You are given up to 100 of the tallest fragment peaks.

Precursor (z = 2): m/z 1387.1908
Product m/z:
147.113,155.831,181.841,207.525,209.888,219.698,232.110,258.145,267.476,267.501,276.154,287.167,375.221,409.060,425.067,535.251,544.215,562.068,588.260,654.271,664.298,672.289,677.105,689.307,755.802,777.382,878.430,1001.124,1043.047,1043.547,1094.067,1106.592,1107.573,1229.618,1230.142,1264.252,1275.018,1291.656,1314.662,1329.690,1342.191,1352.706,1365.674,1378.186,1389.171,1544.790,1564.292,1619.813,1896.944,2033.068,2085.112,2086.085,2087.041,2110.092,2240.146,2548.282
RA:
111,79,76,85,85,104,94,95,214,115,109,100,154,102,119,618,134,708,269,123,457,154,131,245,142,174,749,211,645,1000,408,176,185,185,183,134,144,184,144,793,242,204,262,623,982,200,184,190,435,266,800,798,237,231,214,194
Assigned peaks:
147.11  y1
258.15  y2-H2O
276.15  y2
375.22  y3
535.25  y4
588.26  b6
664.30  y5
672.29  b7-NH3
689.31  b7
777.38  y6
878.43  y7
1043.05  y19++
1043.55  y19++ M+1
1229.62  y23++
1291.66  y12
1329.69  y25++
1378.19  precursor-H2O++
1544.79  y14
2085.11  y19
2110.09  b21
2240.15  y21-NH3
Possible peptides:
  DSLSNATPC[+57.0215]AVLRPSGAVVTLEC[+57.0215]VEK - 99%
Modified residues: carbamidomethylation on C9 and carbamidomethylation on C23
Formula: C116H197N33O41S2
Bond coverage: 13 of 25
Source protein: Nitric oxide synthase-interacting protein (NOSIP, Q9Y314)
Location: 228-253
Observed mass: 2772.367 Da
Residues whose order the peaks leave open: S2-L3, S4-A6, P8-L12, R13-P14, S15-V19

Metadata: Sample origin: Homo sapiens. Conditions of this sample: strain: NB4; material: cells; medium: RPMI-1640; method: label-free nanoLC-MS/MS, Q Exactive, Top10 HCD. enzyme=trypsin. Fragmentation technique: HCD.